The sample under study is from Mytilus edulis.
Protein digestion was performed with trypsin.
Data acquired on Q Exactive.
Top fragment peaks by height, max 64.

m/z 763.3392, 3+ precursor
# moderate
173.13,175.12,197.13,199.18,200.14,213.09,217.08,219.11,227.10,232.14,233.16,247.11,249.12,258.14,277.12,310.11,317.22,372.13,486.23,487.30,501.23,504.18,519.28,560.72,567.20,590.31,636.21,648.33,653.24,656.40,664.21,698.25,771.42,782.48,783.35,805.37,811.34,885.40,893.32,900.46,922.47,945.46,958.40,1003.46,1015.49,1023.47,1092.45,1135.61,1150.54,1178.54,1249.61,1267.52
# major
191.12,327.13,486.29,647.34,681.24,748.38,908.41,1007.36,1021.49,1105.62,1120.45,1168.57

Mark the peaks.
317.22 → y3+ +GIK
519.28 → y5+ +SD
590.31 → y6+ +A
647.34 → y7+ +G
748.38 → y8+ +T
908.41 → y9+ +C(+57.02)
1021.49 → y10+ +L
1168.57 → y11+ +F
310.11 → b3+ +DGH
567.20 → b5+ +PC(+57.02)
681.24 → b6+ +N
893.32 → b8+ +PD
1007.36 → b9+ +N
504.18 → b9++
1120.45 → b10+ +I
560.72 → b10++
1267.52 → b11+ +F
1150.54 → y11-H2O+
664.21 → b6-NH3+
653.24 → a6+
1092.45 → a10+
213.09 → int. PD
327.13 → int. NPD
372.13 → int. PC(+57.02)N
698.25 → int. PC(+57.02)NPDN

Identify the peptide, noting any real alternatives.
DGHPC(+57.02)NPDNIFLC(+57.02)TGASDGIK
Reliability: 99%
Not ruled out: none

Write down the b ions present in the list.
b3, b5, b6, b8, b9, b10 and b11.

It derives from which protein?
alanine transaminase (MEDL_40792, A0A8S3T1M6), residues 70 to 90.